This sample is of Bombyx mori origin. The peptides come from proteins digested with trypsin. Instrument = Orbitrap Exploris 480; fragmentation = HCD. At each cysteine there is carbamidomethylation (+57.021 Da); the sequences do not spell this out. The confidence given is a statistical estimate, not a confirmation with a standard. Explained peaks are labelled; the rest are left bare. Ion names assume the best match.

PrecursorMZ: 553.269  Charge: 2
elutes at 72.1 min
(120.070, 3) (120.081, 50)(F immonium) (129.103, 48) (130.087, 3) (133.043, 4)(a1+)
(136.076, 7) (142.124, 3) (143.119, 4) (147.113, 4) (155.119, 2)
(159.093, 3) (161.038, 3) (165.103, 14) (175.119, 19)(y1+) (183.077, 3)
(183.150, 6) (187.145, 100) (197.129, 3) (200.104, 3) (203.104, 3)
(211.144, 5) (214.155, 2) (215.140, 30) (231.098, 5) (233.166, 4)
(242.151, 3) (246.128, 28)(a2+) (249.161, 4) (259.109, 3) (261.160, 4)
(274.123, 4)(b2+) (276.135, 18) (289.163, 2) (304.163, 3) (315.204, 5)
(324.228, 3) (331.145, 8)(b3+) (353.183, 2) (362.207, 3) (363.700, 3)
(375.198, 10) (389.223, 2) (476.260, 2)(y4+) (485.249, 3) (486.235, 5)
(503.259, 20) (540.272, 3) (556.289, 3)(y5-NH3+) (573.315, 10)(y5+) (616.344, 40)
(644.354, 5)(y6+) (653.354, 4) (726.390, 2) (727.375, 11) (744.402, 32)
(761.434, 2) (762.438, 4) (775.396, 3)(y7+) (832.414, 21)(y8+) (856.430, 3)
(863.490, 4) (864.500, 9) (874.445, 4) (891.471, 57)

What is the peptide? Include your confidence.
CIGMAPPGFR
Estimated confidence: 99%

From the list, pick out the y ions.
y1, y4, y5, y6, y7 and y8.